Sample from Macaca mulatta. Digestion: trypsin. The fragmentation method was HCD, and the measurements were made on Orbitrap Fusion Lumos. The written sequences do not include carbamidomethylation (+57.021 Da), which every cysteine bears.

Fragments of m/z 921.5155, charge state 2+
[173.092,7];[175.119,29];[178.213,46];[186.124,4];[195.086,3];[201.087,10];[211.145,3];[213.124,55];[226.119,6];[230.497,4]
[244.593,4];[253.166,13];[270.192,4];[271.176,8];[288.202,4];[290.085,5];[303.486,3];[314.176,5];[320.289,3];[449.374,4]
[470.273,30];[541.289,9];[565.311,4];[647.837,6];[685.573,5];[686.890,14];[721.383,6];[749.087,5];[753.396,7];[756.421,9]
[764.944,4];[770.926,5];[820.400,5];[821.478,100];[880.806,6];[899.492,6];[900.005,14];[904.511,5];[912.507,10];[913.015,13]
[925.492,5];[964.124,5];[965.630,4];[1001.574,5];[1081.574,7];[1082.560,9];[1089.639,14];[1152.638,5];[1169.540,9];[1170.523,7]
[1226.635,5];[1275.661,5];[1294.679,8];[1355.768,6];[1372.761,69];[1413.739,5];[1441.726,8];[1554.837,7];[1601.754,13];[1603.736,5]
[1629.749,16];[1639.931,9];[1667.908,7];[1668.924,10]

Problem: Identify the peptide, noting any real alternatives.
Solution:
* AELRPGETLNVNFLLR (confident)

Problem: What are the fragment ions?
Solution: 173.09 a2; 175.12 y1; 201.09 b2; 270.19 y2-H2O; 271.18 y2-NH3; 288.20 y2; 314.18 b3; 470.27 b4; 541.29 b10++; 647.84 b12++; 686.89 y12++; 721.38 b13++; 753.40 b7; 756.42 y13-NH3++; 764.94 y13++; 821.48 y14++; 912.51 precursor-H2O++; 913.02 precursor-NH3++; 1081.57 b10; 1089.64 y9; 1294.68 b12; 1372.76 y12; 1441.73 b13; 1554.84 b14; 1639.93 a15; 1667.91 b15; 1668.92 b15 isotope

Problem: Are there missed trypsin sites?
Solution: Missed cleavages: none.

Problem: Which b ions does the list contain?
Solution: b2, b3, b4, b7, b10, b12, b13, b14 and b15.